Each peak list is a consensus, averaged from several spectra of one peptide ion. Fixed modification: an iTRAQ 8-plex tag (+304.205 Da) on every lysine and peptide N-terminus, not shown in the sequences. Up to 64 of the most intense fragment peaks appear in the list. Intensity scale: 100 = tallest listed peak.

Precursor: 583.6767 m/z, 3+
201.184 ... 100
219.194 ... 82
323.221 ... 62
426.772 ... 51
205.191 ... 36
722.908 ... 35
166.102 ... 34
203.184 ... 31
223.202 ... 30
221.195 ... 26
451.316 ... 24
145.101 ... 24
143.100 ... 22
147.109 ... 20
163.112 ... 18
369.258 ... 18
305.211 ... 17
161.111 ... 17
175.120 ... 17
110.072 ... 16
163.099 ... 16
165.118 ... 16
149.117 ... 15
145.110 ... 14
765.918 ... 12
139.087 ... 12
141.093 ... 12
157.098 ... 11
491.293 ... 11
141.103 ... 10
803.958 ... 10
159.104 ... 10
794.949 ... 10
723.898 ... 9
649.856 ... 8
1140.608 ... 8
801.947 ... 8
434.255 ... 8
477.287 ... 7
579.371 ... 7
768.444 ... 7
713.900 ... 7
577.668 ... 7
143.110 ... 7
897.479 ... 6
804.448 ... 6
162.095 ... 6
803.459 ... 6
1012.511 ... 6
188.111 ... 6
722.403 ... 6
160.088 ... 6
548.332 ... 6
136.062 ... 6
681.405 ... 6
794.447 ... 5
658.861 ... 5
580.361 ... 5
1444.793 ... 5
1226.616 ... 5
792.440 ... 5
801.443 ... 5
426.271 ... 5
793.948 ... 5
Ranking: {"KDESTEK": "fairly high, 90%"}
Mods: only the fixed ones | Explained intensity: 16% | From protein: sn-glycerol-3-phosphate-binding periplasmic protein UgpB (ugpB, P0AG80) | Location: 252-258 | Species: Escherichia coli | Order not fixed by the main ion series: none
Fragment annotation: 451.316 y1, 580.361 y2, 681.405 y3, 768.444 y4, 897.479 y5, 1012.511 y6, 369.258 b1++, 426.772 b2++, 491.293 b3++, 649.856 b6++, 577.668 prec-H2O+++, 305.211 tag ion

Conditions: Taxonomy: Escherichia coli. Peptide fragmentation: HCD.